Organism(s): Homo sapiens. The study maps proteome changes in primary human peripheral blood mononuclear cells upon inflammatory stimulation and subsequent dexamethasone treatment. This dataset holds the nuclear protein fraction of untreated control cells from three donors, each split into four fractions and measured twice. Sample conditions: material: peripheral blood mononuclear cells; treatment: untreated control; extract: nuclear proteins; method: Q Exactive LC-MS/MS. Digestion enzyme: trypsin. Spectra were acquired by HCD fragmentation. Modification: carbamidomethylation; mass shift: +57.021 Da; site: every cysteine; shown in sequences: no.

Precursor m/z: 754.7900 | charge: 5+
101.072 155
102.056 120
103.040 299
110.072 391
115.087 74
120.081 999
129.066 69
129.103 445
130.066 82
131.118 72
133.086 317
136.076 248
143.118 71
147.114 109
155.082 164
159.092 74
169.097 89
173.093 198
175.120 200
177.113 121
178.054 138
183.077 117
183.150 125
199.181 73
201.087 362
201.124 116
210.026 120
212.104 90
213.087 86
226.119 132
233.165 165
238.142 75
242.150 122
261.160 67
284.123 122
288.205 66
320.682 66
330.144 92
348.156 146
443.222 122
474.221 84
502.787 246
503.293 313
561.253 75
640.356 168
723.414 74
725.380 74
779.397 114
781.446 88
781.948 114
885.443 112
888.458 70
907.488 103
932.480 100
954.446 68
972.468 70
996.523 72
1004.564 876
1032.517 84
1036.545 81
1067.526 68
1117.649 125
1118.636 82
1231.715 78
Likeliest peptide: EAFLQN[+0.9840]SSVLDRLPQPAESSTHMLLPGPLHSLQR (0.25); or EAFLQ[+0.9840]NSSVLDRLPQPAESSTHMLLPGPLHSLQR (0.15); or EAFLQNSSVLDRLPQ[+0.9840]PAESSTHMLLPGPLHSLQR (0.15); or EAFLQNSSVLDRLPQPAESSTHMLLPGPLHSLQR at M+1 (0.05)
Neutral mass: 3768.914 Da
Peak assignments, assuming the first: 101.072 [imm(Q)]; 102.056 [a1]; 110.072 [imm(H)]; 120.081 [imm(F)]; 155.082 [PG internal]; 169.097 [PA internal]; 173.093 [a2]; 175.120 [y1]; 183.077 [b2-H2O]; 201.087 [b2]; 201.124 [SL internal]; 226.119 [PQ internal]; 233.165 [FL-CO internal]; 242.150 [LQ internal]; 261.160 [FL internal]; 320.682 [y5^2+]; 330.144 [b3-H2O]; 348.156 [b3]; 502.787 [y9^2+]; 503.293 [y4]; 640.356 [y5]; 1004.564 [y9]; 1117.649 [y10]